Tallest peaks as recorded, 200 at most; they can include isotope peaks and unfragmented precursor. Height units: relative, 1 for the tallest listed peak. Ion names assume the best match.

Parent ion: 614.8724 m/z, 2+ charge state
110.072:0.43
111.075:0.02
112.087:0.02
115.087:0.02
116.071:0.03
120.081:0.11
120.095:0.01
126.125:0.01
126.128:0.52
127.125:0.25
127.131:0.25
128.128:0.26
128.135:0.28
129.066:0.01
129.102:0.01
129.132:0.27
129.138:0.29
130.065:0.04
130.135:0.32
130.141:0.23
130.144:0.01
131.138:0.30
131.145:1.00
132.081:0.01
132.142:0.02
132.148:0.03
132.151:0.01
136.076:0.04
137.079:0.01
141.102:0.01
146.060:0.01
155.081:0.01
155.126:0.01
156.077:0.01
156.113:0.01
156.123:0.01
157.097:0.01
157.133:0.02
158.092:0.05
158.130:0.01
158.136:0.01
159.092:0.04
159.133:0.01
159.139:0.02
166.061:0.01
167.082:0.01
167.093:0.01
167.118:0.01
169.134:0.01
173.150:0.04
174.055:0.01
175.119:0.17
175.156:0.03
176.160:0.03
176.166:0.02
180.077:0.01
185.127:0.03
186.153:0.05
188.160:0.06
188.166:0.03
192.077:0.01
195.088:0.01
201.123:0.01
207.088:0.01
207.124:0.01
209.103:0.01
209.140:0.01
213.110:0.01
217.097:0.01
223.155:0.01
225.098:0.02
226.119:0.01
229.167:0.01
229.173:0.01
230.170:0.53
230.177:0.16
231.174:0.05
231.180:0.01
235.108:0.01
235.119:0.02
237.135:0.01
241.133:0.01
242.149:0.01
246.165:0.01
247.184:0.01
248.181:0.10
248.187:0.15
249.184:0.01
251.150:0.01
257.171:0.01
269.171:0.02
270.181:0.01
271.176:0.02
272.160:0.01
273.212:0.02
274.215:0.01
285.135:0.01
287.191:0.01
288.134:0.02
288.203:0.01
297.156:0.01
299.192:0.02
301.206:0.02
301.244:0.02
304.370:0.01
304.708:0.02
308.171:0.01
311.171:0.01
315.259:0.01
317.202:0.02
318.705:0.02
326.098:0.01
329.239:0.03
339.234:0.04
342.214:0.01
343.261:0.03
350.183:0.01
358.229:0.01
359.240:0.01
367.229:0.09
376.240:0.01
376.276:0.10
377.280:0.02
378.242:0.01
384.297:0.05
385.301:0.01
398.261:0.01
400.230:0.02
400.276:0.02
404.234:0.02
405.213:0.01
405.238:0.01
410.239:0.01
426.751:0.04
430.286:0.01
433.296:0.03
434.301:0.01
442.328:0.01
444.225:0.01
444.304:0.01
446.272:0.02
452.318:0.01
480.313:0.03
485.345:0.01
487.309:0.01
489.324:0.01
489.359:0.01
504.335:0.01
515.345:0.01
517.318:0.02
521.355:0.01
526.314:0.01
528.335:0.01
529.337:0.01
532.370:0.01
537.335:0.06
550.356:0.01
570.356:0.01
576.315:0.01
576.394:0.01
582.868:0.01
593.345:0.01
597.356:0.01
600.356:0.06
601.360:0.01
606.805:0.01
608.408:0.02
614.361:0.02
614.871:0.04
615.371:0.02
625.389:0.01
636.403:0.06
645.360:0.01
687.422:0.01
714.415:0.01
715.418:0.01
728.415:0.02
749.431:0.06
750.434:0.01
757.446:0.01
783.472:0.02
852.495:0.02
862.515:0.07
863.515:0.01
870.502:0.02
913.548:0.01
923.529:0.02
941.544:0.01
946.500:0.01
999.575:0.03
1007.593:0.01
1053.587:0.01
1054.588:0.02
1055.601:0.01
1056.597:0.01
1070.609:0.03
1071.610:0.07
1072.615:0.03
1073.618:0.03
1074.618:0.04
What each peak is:
m/z 175.119: y1 +R
m/z 288.203: y2 +L
m/z 359.240: y3 +A
m/z 446.272: y4 +S
m/z 593.345: y5 +F
m/z 749.431: y7 +GV
m/z 862.515: y8 +L
m/z 367.229: b1 +[TMT6plex]-H
m/z 480.313: b2 +L
m/z 537.335: b3 +G
m/z 636.403: b4 +V
m/z 318.705: b4 2+
m/z 783.472: b5 +F
m/z 870.502: b6 +S
m/z 941.544: b7 +A
m/z 158.092: y1-NH3
m/z 271.176: y2-NH3
m/z 342.214: y3-NH3
m/z 576.315: y5-NH3
m/z 852.495: b6-H2O
m/z 426.751: b6-H2O 2+
m/z 923.529: b7-H2O
m/z 339.234: a1
m/z 452.318: a2
m/z 608.408: a4
m/z 913.548: a7
m/z 614.871: precursor 2+
m/z 270.181: int. LGV
m/z 272.160: int. SAL
m/z 405.213: int. VFSA
m/z 110.072: imm. H
m/z 112.087: imm. R-NH3
m/z 120.081: imm. F
m/z 230.170: tag ion
m/z 126.125: reporter
m/z 126.128: reporter
m/z 127.125: reporter
m/z 127.131: reporter
m/z 128.128: reporter
m/z 128.135: reporter
m/z 129.132: reporter
m/z 129.138: reporter
m/z 130.135: reporter
m/z 130.141: reporter
m/z 130.144: reporter
m/z 131.138: reporter
m/z 131.145: reporter
m/z 111.075: imm. H isotope
m/z 132.142: reporter isotope
m/z 132.148: reporter isotope
m/z 231.174: tag ion isotope
m/z 615.371: precursor 2+ isotope
m/z 750.434: y7 isotope
m/z 863.515: y8 isotope
Match: [TMT6plex]-HLGVFSALR
Assignment confidence: 0.99
Elemental formula: C54[13C]4H94N15[15N]O13; Monoisotopic mass: 1227.7291 Da; Precursor mass error: +0.9 ppm; Bonds covered: 8 of 8; Source protein: Solute carrier family 25 member 16 (SLC25A16, P16260); Measured neutral mass: 1227.730 Da

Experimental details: The sample analysed here came from Homo sapiens. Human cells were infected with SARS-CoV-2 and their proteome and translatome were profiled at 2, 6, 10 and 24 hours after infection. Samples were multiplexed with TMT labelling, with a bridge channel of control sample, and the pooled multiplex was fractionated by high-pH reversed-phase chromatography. Recorded for this sample: run type: fraction series; material: cells; fraction: 8. Proteolysis: trypsin. Measured on Q Exactive HF (HCD).